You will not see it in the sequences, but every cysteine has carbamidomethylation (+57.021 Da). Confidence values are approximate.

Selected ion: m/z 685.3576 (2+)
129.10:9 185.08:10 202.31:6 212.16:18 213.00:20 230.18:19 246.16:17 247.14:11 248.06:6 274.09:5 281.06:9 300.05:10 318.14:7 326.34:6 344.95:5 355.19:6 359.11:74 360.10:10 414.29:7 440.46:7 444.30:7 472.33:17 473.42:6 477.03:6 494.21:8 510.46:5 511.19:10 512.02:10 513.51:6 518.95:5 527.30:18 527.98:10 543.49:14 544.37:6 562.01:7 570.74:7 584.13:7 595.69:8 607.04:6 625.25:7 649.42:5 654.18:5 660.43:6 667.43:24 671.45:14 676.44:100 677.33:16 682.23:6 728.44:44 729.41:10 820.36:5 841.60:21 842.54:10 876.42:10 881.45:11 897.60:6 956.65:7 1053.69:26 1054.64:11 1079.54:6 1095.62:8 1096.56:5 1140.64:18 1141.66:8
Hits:
1. QTSPDLGQALPSR (99%)
PTMs: none
Molecular formula: C57H96N18O21
Intensity explained: 64%
Backbone bonds with an ion: 9 of 12
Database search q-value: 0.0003
Protein's organism: Methylorubrum extorquens
Order not shown by the fragments: Q1-T2, P11-R13
Peak identities: 202.31 (a2); 212.16 (b2-H2O); 213.00 (b2-NH3); 230.18 (b2); 300.05 (b3-NH3); 359.11 (y3); 360.10 (y3 isotope); 414.29 (b4); 472.33 (y4); 473.42 (y4 isotope); 511.19 (b5-H2O); 527.30 (y10 2+); 543.49 (y5); 544.37 (y5 isotope); 625.25 (b6-NH3); 671.45 (y6); 676.44 (precursor-H2O 2+); 728.44 (y7); 729.41 (y7 isotope); 841.60 (y8); 842.54 (y8 isotope); 881.45 (b9-NH3); 956.65 (y9); 1053.69 (y10); 1054.64 (y10 isotope); 1140.64 (y11); 1141.66 (y11 isotope)

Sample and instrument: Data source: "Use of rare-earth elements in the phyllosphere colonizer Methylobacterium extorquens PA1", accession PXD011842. Source organism: Methylorubrum extorquens PA1. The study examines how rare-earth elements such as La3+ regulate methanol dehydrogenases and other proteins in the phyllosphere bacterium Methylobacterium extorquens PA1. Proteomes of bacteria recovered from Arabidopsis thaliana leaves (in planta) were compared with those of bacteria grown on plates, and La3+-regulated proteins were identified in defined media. Sample details: strain: PA1; material: bacterial cells. Enzymatic digestion was performed using trypsin. Acquisition: HCD on Orbitrap Fusion. The fragment scans are low resolution (about ±0.5 m/z).